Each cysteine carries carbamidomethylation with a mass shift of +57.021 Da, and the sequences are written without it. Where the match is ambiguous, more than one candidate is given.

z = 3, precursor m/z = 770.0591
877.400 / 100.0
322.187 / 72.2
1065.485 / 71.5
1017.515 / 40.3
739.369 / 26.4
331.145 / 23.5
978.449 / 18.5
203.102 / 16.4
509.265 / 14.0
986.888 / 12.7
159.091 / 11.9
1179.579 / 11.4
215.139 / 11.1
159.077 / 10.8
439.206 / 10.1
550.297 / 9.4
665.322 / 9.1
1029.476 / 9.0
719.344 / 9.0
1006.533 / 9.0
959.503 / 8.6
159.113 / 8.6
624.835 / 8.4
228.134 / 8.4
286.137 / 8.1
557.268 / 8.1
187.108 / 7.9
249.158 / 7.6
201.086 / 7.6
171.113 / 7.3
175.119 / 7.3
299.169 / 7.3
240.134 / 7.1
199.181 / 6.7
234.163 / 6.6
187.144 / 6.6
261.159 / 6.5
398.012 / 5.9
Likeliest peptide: VACIQFINALISTPDDLDFR
Match confidence: 0.99
Mods: only the fixed ones | Elemental formula: C103H162N26O32S | Monoisotopic mass: 2307.1569 Da | Precursor mass error: -0.6 ppm | Matched intensity: 65% | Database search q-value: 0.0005
Annotation: 877.40 is y7, 322.19 is y2, 1065.49 is y9, 1017.52 is b9, 331.15 is b3, 978.45 is y8, 439.21 is y7 2+, 550.30 is y4, 665.32 is y5, 719.34 is b6, 228.13 is IN internal, 286.14 is STP internal, 171.11 is b2, 175.12 is y1, 299.17 is INA internal, 261.16 is FI internal

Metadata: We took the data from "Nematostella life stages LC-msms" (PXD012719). The sample derives from Nematostella vectensis. Enzyme: trypsin. The peptides were measured on Q Exactive. Fragment peaks have been charge-reduced to 1+ wherever their charge could be determined.